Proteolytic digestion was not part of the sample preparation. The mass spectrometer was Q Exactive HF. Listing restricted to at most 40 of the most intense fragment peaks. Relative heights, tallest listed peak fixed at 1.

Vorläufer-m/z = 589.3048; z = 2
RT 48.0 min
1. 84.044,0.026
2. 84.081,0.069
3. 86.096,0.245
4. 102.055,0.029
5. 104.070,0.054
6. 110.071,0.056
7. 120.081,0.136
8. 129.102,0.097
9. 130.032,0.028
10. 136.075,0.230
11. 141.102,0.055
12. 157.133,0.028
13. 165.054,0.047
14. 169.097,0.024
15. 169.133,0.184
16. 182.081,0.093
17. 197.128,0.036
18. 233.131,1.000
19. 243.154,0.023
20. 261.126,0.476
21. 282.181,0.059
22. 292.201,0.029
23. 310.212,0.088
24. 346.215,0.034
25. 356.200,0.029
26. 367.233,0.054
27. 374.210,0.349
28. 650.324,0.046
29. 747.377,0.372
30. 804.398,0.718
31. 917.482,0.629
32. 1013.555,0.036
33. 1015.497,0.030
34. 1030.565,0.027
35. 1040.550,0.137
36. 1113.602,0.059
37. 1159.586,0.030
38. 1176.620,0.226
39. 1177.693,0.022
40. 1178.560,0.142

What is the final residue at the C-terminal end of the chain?
Y, that is, tyrosine.

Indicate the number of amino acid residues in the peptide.
The peptide has 10 residues.

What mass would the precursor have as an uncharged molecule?
1176.595 Da, calculated as (m/z − 1.00728) × 2.

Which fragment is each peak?
182.08 = y1 | 650.32 = y5 | 747.38 = y6 | 804.40 = y7 | 917.48 = y8 | 1030.57 = y9 | 261.13 = b2 | 374.21 = b3 | 197.13 = b2-CH4SO | 310.21 = b3-CH4SO | 356.20 = b3-H2O | 367.23 = b4-CH4SO | 233.13 = a2 | 346.22 = a3 | 86.10 = imm L/I | 136.08 = imm Y

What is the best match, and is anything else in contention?
1. M(ox)IIGPPRTNY 0.99